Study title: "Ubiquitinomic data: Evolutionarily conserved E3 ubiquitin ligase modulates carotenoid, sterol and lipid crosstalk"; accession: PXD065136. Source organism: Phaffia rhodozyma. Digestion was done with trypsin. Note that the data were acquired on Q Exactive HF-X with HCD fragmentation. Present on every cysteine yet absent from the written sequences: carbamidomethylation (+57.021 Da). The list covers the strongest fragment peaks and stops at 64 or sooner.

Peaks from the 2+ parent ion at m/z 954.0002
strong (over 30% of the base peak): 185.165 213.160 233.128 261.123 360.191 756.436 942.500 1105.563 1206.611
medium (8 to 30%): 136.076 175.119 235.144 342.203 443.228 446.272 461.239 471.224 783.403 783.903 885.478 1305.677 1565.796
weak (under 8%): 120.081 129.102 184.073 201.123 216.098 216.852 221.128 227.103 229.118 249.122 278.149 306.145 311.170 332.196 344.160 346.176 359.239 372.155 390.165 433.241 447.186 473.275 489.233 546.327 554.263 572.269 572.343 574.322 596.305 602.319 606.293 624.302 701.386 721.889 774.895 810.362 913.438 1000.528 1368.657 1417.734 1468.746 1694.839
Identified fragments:
imm(Y) 136.076
y1 175.119
a2 185.165
int. VT 201.123
b2 213.160
int. EP 227.103
int. VE 229.118
int. PY-28 233.128
int. PY 261.123
int. PNV 311.170
b3 342.203
y3 359.239
int. PYV 360.191
int. EPY-18 372.155
int. EPY 390.165
y4 446.272
int. YGEP 447.186
int. PYVT 461.239
int. VEPY 489.233
a5 574.322
b5 602.319
int. PYVTY 624.302
b6 701.386
y7 756.436
y14-17^2 774.895
y14^2 783.403
y14^2+i 783.903
y8 885.478
y9 942.500
y10 1105.563
y11 1206.611
y12 1305.677
y13 1468.746
y14 1565.796
y15 1694.839
Peptide call: LVEPYVTYGEPNVSAIR
Assignment confidence: very strong
Other candidates: none close
Formula: C87H135N21O27; Calculated mass: 1905.9836 Da; Matched intensity: 81%; Cleavages seen: 12 of 16; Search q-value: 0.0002; Protein: 60s ribosomal protein l7 (A0A0F7SQN3); Position in protein: 136-152; Species: Phaffia rhodozyma; Neutral mass: 1905.986 Da; Order taken from the database: L1-V2, P11-V13, A15-I16